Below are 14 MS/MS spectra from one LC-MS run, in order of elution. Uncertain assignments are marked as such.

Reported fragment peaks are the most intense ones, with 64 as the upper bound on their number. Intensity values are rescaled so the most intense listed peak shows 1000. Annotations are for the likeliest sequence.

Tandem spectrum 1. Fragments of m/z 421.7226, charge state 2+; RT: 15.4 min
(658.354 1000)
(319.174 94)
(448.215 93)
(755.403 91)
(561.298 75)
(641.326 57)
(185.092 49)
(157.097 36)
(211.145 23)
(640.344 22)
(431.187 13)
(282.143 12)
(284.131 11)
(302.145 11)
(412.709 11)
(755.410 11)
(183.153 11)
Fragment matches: y3 at 319.174, y4 at 448.215, y5 at 561.298, y6 at 658.354, y7 at 755.403, b2 at 185.092, b3 at 282.143, y3-17 at 302.145, y4-17 at 431.187, y6-18 at 640.344, y6-17 at 641.326, a2 at 157.097, internal-PL at 211.145
Putative peptide: SPPLEGSR - 99%
Modifications: none
Chemical formula: C35H59N11O13
Backbone bonds with an ion: 5 of 7
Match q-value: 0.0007
Residues whose order the peaks leave open: G6-R8

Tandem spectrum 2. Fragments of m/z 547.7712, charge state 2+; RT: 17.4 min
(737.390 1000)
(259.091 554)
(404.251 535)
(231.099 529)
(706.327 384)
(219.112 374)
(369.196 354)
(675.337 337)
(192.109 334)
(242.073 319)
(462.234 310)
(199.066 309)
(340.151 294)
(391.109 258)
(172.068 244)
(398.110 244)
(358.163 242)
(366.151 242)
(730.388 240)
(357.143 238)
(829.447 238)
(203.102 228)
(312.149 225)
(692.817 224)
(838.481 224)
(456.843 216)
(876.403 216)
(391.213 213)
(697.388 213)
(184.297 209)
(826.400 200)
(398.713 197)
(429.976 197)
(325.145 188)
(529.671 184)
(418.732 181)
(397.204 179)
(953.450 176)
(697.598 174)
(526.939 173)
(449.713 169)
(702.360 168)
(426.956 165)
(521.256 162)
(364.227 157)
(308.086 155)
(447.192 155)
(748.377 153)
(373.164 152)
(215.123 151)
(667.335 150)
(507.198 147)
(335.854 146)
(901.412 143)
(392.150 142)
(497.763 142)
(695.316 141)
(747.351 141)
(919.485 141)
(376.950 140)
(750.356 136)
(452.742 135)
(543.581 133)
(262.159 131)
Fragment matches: -
Putative peptide: none found

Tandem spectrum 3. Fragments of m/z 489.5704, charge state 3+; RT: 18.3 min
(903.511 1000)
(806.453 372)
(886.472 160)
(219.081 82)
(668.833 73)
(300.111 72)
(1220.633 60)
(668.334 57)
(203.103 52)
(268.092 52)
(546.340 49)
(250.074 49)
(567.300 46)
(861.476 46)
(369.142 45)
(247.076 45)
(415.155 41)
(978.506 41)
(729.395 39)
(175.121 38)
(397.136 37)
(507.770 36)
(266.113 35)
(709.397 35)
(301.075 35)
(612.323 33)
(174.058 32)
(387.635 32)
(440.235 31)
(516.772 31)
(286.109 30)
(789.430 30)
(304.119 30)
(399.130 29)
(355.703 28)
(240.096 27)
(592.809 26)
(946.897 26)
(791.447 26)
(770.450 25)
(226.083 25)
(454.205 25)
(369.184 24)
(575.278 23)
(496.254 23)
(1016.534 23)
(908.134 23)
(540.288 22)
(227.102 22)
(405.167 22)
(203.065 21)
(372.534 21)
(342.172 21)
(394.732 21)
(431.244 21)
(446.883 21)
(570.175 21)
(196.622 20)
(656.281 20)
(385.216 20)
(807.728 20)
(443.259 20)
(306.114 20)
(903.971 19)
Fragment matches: y1 at 175.121, y4 at 546.340, y5 at 709.397, y6 at 806.453, y7 at 903.511, y8^2+ at 516.772, y9^2+ at 567.300, y10 at 1220.633, y11^2+ at 668.334, b2 at 247.076, y6-17 at 789.430, y6-18^2+ at 394.732, y7-17 at 886.472, y7-18^2+ at 443.259, y8-18^2+ at 507.770, a2 at 219.081, a3 at 306.114, internal-DS at 203.065, internal-EP at 227.102, internal-PPYSQK(+28.03) at 729.395, y11^2+ isotope at 668.833
Putative peptide: MDSTEPPYSQK(+28.03)R - 85%
Modifications: dimethylation on K11
Chemical formula: C62H99N17O22S
Backbone bonds with an ion: 9 of 11
Residues whose order the peaks leave open: S9-K11

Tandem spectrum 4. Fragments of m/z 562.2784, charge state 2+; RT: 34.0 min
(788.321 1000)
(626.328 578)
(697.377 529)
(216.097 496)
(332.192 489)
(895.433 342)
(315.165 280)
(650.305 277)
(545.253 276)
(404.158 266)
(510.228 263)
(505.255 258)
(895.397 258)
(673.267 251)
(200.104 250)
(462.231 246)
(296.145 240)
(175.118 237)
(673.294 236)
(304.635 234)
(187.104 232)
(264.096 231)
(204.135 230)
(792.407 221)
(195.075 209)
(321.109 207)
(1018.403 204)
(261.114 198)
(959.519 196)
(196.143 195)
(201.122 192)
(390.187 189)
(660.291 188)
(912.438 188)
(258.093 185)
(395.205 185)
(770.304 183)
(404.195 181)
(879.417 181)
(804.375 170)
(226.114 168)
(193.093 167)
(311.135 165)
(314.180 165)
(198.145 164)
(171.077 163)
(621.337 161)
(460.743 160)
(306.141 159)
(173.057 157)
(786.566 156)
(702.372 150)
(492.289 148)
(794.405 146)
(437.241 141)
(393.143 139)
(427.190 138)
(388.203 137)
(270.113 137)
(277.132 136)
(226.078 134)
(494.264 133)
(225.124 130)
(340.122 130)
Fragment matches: y2 at 204.135, y3 at 332.192, y5 at 626.328, y6 at 697.377, y9^2+ at 505.255, b4 at 427.190, y2-17 at 187.104, y3-18 at 314.180, y3-17 at 315.165, y4-17 at 462.231, y8-17 at 895.433, b2-17 at 195.075
Putative peptide: NPQSAFFQGK - 98%
Modifications: none
Chemical formula: C51H74N14O15
Backbone bonds with an ion: 5 of 9
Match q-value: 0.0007
Residues whose order the peaks leave open: P2-S4, G9-K10

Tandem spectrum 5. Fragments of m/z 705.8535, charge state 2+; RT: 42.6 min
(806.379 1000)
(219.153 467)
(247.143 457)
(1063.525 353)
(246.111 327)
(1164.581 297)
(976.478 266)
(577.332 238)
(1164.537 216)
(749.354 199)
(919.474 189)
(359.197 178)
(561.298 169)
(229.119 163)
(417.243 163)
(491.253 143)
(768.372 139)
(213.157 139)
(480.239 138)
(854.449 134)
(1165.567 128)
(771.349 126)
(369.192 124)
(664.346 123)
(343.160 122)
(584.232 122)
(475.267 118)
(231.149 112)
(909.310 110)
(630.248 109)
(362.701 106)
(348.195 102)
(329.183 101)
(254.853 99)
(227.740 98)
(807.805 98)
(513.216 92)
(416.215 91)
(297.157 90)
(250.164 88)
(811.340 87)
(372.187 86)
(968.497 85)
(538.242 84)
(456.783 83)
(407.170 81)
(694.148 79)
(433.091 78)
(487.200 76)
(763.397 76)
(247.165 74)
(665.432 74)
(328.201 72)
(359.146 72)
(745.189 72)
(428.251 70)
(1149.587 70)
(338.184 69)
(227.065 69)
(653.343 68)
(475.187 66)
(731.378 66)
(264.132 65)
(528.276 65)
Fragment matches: y4 at 417.243, y6 at 561.298, y8 at 749.354, y9 at 806.379, y10 at 919.474, y11 at 976.478, y12 at 1063.525, y13 at 1164.581, b2 at 247.143, b3 at 348.195, y3-17 at 329.183, y11-17^2+ at 480.239, a2 at 219.153
Putative peptide: FVTSGLGGMSGAQAK - 99%
Modifications: none
Chemical formula: C60H99N17O20S
Backbone bonds with an ion: 8 of 14
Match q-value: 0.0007
From protein: Urocanate hydratase (Uroc1, D3ZIC2)
Residues whose order the peaks leave open: F1-V2, G8-M9, S10-G11, A12-K15

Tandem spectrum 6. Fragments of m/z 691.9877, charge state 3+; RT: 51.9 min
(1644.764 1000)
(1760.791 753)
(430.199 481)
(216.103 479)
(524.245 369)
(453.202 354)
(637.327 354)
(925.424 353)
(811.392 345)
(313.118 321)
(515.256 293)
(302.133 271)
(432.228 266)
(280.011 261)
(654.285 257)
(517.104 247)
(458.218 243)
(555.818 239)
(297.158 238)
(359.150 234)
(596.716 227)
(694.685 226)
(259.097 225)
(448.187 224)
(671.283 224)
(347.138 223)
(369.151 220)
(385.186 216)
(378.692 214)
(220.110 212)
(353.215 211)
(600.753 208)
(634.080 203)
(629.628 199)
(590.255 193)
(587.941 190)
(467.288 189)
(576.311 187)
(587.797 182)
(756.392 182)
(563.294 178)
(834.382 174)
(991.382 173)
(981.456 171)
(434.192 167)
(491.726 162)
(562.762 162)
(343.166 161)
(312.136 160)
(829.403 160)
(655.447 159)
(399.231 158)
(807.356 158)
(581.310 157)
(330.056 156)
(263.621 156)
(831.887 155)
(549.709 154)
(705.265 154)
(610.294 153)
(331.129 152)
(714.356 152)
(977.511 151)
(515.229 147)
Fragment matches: y3 at 453.202, y4 at 524.245, y5 at 637.327, y7 at 811.392, y8 at 925.424, y14 at 1644.764, b5 at 430.199, b4-18 at 297.158, internal-SVD at 302.133
Putative peptide: AGSVDPTMDKFNSSIAYDR - 90%
Modifications: none
Chemical formula: C88H136N24O32S
Backbone bonds with an ion: 6 of 18
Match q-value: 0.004
From protein: Argininosuccinate lyase (Asl, P20673)
Residues whose order the peaks leave open: A1-D5, P6-F11, Y17-R19

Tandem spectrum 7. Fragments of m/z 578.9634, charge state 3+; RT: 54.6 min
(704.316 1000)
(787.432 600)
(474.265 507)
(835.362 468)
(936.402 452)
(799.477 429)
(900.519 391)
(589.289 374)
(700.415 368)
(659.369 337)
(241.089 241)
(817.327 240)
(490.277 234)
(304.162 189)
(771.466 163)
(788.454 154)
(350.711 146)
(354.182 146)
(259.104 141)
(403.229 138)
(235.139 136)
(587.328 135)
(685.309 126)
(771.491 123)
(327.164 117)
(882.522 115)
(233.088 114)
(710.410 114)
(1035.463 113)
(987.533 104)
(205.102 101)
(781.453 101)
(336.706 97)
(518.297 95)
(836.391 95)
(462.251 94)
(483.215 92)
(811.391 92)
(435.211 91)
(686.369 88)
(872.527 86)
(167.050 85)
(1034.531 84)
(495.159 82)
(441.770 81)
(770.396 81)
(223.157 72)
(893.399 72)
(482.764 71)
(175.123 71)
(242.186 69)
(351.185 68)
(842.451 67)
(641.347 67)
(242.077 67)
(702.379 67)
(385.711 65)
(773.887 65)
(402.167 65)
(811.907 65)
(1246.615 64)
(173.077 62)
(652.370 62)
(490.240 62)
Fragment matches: y2 at 304.162, y3 at 403.229, y4 at 474.265, y5 at 589.289, y6 at 704.316, y7 at 835.362, y8 at 936.402, y9 at 1035.463, y14^2+ at 811.391, b4 at 490.277, b5 at 587.328, b6 at 700.415, b6^2+ at 350.711, b7 at 799.477, b8 at 900.519, y13-18^2+ at 773.887, b8-18 at 882.522, b8-18^2+ at 441.770, a8 at 872.527
Putative peptide: IGYRPLVTMDDAVER - 99%
Modifications: none
Chemical formula: C75H123N21O24S
Backbone bonds with an ion: 11 of 14
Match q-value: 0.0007
From protein: Sterol-4-alpha-carboxylate 3-dehydrogenase, decarboxylating (Nsdhl, Q5PPL3)
Residues whose order the peaks leave open: G2-R4, E14-R15

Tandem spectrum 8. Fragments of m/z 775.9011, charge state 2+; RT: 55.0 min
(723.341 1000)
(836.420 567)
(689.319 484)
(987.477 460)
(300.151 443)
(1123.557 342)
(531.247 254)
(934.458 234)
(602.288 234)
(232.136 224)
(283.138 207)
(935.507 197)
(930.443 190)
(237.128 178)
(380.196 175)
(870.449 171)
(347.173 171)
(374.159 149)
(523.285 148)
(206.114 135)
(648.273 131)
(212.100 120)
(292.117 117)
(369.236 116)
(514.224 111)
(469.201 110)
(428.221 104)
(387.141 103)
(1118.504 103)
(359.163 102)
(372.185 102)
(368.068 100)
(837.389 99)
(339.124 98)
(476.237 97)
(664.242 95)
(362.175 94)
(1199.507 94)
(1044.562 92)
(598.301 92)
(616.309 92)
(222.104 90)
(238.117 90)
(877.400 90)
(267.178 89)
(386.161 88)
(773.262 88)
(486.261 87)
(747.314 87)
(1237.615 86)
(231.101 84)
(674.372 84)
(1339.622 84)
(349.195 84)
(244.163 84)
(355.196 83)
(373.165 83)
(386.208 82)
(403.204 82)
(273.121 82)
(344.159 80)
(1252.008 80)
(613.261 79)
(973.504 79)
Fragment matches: y6 at 723.341, y7 at 836.420, y8 at 935.507, y10 at 1123.557, y11 at 1237.615, b6 at 616.309, b6-18 at 598.301, internal-TNG at 273.121
Putative peptide: VITNGMVIPNYSSR - 85%
Modifications: none
Chemical formula: C67H111N19O21S
Backbone bonds with an ion: 5 of 13
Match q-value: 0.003
From protein: Urocanate hydratase (Uroc1, D3ZIC2)
Residues whose order the peaks leave open: V1-T3, G5-M6, P9-R14

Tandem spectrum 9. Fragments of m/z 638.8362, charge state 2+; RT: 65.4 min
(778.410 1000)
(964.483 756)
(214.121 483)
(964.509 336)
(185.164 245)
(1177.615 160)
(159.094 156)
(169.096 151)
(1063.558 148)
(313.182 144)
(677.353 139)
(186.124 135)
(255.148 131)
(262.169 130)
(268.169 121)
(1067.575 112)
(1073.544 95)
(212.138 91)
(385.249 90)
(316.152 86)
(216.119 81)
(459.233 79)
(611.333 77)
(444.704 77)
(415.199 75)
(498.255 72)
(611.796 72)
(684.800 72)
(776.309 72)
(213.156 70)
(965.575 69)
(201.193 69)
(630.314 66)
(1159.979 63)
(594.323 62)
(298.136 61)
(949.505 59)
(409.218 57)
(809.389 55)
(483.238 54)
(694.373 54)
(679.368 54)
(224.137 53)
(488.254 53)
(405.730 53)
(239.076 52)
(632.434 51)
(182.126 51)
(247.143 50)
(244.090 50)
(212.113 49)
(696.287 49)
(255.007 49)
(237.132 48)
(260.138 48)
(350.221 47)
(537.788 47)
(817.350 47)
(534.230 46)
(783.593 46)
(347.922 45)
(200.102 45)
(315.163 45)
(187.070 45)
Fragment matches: y3 at 385.249, y5 at 677.353, y6 at 778.410, y7 at 964.483, y8 at 1063.558, y9 at 1177.615, b2 at 214.121, b3 at 313.182, y2-17 at 255.148, a2 at 186.124, prec-17^2+ at 630.314, imm(W) at 159.094
Putative peptide: VNVWTYELPR - 99%
Modifications: none
Chemical formula: C60H89N15O16
Backbone bonds with an ion: 6 of 9
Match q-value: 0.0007
Residues whose order the peaks leave open: Y6-E7, L8-R10

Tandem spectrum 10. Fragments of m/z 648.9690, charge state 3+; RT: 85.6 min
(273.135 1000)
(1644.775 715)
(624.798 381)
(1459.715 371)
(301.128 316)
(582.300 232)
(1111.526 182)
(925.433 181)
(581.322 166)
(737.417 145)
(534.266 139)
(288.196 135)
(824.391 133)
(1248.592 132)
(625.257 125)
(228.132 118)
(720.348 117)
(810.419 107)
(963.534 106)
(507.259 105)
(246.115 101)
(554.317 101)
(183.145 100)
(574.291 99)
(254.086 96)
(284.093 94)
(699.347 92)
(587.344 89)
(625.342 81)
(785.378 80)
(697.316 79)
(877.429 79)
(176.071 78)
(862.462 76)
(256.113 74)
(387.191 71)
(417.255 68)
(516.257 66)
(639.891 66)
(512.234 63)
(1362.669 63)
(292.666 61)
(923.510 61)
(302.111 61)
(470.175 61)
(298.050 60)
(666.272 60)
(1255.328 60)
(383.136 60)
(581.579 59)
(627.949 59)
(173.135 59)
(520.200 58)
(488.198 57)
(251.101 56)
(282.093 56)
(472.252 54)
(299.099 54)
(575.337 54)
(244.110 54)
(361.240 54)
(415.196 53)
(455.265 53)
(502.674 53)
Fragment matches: y4 at 582.300, y6 at 810.419, y7 at 925.433, y8 at 1111.526, y13 at 1644.775, b2 at 301.128, b10 at 1248.592, b10^2+ at 624.798, y12-18^2+ at 785.378, b4-17 at 470.175, a2 at 273.135, internal-WG at 244.110, internal-WD at 302.111, internal-WDL at 415.196
Putative peptide: NWGEPIHWDLDMYIR - 85%
Modifications: none
Chemical formula: C90H125N23O24S
Backbone bonds with an ion: 6 of 14
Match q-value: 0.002
Residues whose order the peaks leave open: N1-W2, G3-H7, M12-R15

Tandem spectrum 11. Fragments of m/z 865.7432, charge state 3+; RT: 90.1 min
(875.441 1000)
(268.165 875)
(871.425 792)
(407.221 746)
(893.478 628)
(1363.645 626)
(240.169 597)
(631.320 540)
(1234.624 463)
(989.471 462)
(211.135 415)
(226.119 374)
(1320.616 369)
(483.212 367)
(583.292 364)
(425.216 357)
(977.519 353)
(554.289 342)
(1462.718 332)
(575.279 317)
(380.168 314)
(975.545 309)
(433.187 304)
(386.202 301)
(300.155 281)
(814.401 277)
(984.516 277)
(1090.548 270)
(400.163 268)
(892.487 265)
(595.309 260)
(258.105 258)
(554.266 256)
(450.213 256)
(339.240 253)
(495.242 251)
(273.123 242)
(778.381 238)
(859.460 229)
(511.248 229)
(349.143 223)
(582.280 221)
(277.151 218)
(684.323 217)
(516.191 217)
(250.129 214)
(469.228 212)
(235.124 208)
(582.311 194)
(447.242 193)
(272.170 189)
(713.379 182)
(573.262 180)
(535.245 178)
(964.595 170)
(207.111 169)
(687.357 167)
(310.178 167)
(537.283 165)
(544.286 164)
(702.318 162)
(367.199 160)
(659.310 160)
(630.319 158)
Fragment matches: y2 at 310.178, y3 at 407.221, y4 at 544.286, y5 at 631.320, y6 at 778.381, y7 at 875.441, y8 at 989.471, y8^2+ at 495.242, b3 at 226.119, b6 at 483.212, b7 at 582.280, b14 at 1363.645, a7 at 554.289, internal-GAE at 258.105, internal-PGAEGV at 511.248
Putative peptide: APGAEGVFLTGEFSGWNPFSHPYK - 90%
Modifications: none
Chemical formula: C123H167N29O34
Backbone bonds with an ion: 11 of 23
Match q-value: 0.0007
From protein: 1,4-alpha-glucan branching enzyme (Gbe1, A0A0G2JTB2)
Residues whose order the peaks leave open: A1-G3, A4-G6, F8-S14, G15-W16, Y23-K24

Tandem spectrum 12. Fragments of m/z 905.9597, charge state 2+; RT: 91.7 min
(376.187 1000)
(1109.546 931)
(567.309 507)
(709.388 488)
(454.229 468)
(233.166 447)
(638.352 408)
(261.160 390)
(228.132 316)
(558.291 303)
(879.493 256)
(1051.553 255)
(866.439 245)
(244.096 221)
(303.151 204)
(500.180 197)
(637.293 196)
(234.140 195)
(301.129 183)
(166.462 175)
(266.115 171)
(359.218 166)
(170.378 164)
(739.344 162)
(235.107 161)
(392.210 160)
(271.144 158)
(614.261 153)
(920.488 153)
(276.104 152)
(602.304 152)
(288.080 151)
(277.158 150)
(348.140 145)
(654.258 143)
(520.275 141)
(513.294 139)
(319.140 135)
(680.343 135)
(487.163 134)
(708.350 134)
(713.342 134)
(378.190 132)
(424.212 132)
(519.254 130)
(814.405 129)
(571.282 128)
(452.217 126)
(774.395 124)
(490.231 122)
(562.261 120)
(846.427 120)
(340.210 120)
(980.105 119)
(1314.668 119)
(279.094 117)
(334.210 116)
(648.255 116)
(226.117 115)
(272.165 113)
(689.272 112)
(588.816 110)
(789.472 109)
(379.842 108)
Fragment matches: y4 at 454.229, y5 at 567.309, y6 at 638.352, y7 at 709.388, y9 at 879.493, y11 at 1109.546, b2 at 261.160, b3 at 376.187, a2 at 233.166, internal-DDG at 288.080, internal-FDLN at 490.231
Putative peptide: LFDLNVDDGLAALGYSK - 99%
Modifications: none
Chemical formula: C82H127N19O27
Backbone bonds with an ion: 8 of 16
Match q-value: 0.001
From protein: Hydroxyacid-oxoacid transhydrogenase, mitochondrial (Adhfe1, Q4QQW3)
Residues whose order the peaks leave open: L1-F2, L4-V6, G9-L10, G14-K17

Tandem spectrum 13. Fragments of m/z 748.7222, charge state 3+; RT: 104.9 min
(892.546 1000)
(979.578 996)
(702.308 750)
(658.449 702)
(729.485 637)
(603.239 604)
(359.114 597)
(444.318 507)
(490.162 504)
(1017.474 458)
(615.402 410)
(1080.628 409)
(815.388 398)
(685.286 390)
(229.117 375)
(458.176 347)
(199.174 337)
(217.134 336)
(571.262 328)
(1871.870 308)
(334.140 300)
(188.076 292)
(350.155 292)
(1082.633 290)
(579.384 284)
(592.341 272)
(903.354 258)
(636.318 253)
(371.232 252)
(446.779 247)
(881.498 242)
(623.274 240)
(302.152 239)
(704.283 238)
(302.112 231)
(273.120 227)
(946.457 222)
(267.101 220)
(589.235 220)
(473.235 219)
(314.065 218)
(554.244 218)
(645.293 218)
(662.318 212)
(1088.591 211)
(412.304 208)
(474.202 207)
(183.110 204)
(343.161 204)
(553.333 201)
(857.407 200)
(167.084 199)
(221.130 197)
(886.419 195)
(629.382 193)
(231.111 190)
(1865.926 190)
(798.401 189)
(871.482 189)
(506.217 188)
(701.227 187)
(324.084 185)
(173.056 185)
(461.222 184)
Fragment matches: y4 at 444.318, y6 at 658.449, y7 at 729.485, y8 at 892.546, y8^2+ at 446.779, y9 at 979.578, y10 at 1080.628, b4 at 474.202, b5 at 603.239, b6 at 702.308, b7 at 815.388, b9 at 1017.474, b6-17 at 685.286, a2 at 217.134, internal-NEV at 343.161, internal-MAF at 350.155, internal-MDNE at 490.162
Putative peptide: LMDNEVLMAFTSYATIILAK - 98%
Modifications: none
Chemical formula: C102H166N22O30S2
Backbone bonds with an ion: 11 of 19
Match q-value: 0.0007
From protein: Microsomal glutathione S-transferase 1 (Mgst1, P08011)
Residues whose order the peaks leave open: L1-N4, M8-A9, T15-I16, I17-K20

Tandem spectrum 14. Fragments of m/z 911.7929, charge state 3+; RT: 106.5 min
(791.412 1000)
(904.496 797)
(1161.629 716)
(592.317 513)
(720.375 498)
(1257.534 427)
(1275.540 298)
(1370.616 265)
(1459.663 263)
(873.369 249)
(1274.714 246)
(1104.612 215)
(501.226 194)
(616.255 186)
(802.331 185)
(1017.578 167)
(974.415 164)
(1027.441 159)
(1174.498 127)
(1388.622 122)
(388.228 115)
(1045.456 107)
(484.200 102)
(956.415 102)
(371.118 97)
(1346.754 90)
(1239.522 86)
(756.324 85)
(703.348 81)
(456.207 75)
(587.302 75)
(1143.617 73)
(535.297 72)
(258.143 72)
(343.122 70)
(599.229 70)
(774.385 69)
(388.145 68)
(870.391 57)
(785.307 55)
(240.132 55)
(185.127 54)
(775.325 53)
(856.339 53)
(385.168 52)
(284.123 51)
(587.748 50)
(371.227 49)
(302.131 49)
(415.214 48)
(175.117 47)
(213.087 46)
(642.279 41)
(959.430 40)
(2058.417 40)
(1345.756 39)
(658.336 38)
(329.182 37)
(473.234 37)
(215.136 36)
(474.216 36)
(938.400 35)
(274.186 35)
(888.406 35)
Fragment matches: y1 at 175.117, y2 at 274.186, y3 at 388.228, y4 at 535.297, y5 at 592.317, y6 at 720.375, y7 at 791.412, y8 at 904.496, y9 at 1017.578, y10 at 1104.612, y11 at 1161.629, y12 at 1274.714, y13 at 1345.756, b4 at 388.145, b5 at 501.226, b6 at 616.255, b7 at 802.331, b8 at 873.369, b9 at 974.415, b10 at 1045.456, b11 at 1174.498, b12 at 1275.540, b13 at 1388.622, b14 at 1459.663, y6-17 at 703.348, y7-17 at 774.385, y11-18 at 1143.617, b4-17 at 371.118, b5-17 at 484.200, b6-17 at 599.229, b7-17 at 785.307, b8-17 at 856.339, b9-18 at 956.415, b10-18 at 1027.441, b12-18 at 1257.534, b13-18 at 1370.616, a5 at 473.234, internal-LA at 185.127, internal-TL at 215.136, internal-LGS-18 at 240.132, internal-LGS at 258.143, internal-TAE-18 at 284.123, internal-TAE at 302.131, internal-TNL at 329.182, internal-LGSL at 371.227, internal-AETL at 415.214
Putative peptide: N(+0.98)GTNLDWATAETLALGSLLAQGFNVR - 90%
Modifications: deamidation on N1
Chemical formula: C120H189N33O40
Backbone bonds with an ion: 22 of 25
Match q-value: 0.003
From protein: 2-oxoadipate dehydrogenase complex component E1 (Dhtkd1, Q4KLP0)
Residues whose order the peaks leave open: N1-N4

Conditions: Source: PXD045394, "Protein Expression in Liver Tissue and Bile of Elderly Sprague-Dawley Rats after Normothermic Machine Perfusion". The sample was prepared from Rattus norvegicus. Sample conditions: strain: Sprague-Dawley; material: liver tissue. The proteins underwent trypsin digestion. MS/MS acquired on impact II.